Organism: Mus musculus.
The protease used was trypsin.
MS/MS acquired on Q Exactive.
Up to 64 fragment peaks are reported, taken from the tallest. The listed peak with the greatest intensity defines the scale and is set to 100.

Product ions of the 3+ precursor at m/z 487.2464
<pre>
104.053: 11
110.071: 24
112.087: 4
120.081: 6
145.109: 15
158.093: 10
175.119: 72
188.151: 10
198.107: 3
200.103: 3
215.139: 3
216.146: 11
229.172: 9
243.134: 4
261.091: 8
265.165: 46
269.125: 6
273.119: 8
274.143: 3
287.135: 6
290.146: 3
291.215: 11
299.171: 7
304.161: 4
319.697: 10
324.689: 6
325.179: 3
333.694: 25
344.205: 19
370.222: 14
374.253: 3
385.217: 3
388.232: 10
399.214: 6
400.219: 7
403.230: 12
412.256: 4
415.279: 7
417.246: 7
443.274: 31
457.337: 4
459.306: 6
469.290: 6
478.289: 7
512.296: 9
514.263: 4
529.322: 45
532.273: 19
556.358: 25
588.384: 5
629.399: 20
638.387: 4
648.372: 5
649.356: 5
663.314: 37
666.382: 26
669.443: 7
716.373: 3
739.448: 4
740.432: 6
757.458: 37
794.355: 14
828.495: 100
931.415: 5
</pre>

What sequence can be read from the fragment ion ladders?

Since the precursor at m/z 487.2464 has charge 3+, its neutral mass is 1458.717 Da.

y series, reading in from the C-terminus, initial value water plus a proton (19.018):
y1 175.119: +156.101 = R
y2 290.146: +115.027 = D
y3 403.230: +113.084 = L/I
y4 532.273: +129.043 = E
y5 663.314: +131.041 = M
y6 794.355: +131.041 = M
y7 931.415: +137.060 = H
What is left from the last y ion to MH+: 528.31 = an unread stretch

We read the b series from the N-terminus, starting from a proton (1.007):
b(n) 529.322: +528.315 = an unread stretch
b(n) 666.382: +137.060 = H

Partial sequence: [gap 528.315]HMMELDR. Any L could be I.

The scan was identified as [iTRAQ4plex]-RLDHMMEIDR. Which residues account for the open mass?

528.315 = [iTRAQ4plex]-RLD (calculated 528.314)
The peptide's calculated mass is 1458.719 Da.

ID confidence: very strong
Matched peaks: M immonium (104.053); H immonium (110.071); R-NH3 immonium (112.087); cleaved tag (145.109); y1-NH3 (158.093); y1 (175.119); internal EI-CO (215.139); internal EI (243.134); internal ME (261.091); b3^2+ (265.165); y2-NH3 (273.119); y2 (290.146); b4-H2O^2+ (324.689); b4-NH3^2+ (325.179); b4^2+ (333.694); y3-H2O (385.217); b5^2+ (399.214); y3 (403.230); b3-NH3 (512.296); y4-H2O (514.263); b3 (529.322); y4 (532.273); a4 (638.387); b4-H2O (648.372); b4-NH3 (649.356); y5 (663.314); b4 (666.382); y6 (794.355); y7 (931.415)